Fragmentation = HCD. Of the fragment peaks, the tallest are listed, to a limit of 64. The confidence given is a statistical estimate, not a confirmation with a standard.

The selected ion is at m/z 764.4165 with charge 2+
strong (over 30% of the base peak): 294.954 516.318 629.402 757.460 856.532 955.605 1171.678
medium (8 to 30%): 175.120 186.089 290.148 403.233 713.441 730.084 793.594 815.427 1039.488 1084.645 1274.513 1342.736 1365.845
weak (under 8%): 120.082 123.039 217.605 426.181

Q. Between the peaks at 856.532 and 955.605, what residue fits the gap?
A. The separation is 99.073, consistent with valine (V) at residue mass 99.068.

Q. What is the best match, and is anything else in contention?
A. ANGNSEVVQLLLDR (very high, 99%)

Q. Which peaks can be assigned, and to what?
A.
- y1 +R, 175.120
- y2 +D, 290.148
- y3 +L, 403.233
- y4 +L, 516.318
- y5 +L, 629.402
- y6 +Q, 757.460
- y7 +V, 856.532
- y8 +V, 955.605
- y9 +E, 1084.645
- y10 +S, 1171.678
- y12 +GN, 1342.736
- b2 +AN, 186.089
- b5-H2O, 426.181

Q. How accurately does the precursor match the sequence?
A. Theory gives m/z 764.4099; the error is then +8.6 ppm.

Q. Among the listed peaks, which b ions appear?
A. b2.

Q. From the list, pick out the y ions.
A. y1, y2, y3, y4, y5, y6, y7, y8, y9, y10 and y12.

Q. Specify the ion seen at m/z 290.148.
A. What appears at m/z 290.148 is y2, namely the last 2 residues (DR), charge 1+.